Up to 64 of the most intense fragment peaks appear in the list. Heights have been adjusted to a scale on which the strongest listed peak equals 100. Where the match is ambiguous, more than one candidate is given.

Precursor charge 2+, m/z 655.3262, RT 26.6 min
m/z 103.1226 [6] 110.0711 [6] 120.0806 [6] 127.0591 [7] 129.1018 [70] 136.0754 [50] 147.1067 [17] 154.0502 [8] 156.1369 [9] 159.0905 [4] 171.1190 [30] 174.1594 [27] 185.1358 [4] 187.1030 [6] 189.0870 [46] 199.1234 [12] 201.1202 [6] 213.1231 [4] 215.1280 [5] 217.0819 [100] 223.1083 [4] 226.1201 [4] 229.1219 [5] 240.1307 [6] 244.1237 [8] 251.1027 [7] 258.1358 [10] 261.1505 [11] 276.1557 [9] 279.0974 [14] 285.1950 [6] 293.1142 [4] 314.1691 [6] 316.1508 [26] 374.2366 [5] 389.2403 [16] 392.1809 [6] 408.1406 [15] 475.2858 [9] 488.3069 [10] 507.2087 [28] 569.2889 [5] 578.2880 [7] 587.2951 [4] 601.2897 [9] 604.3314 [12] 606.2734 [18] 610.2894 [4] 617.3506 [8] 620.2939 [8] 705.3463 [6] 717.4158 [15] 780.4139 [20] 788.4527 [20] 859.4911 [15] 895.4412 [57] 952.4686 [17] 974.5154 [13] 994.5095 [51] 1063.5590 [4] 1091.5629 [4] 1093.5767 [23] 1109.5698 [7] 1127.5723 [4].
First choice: SEVVDYEVIEK
Conf.: 90%
Elemental formula: C58H92N12O22
Calculated monoisotopic mass: 1308.6449 Da
Precursor mass error: -5.4 ppm
Matched intensity: 59%
Bond coverage: 8 of 10
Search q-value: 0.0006
Measured neutral mass: 1308.638 Da
Order taken from the database: S1-E2, E10-K11
Peak labels: 276.1557 y2; 389.2403 y3; 488.3069 y4; 617.3506 y5; 780.4139 y6; 895.4412 y7; 994.5095 y8; 1093.5767 y9; 217.0819 b2; 316.1508 b3; 129.1018 y1-H2O; 189.0870 a2; 251.1027 internal-DY-CO; 279.0974 internal-DY; 293.1142 internal-YE; 314.1691 internal-VVD; 392.1809 internal-YEV; 408.1406 internal-DYE; 507.2087 internal-VDYE; 136.0754 immonium Y

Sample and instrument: Proteolysis: trypsin.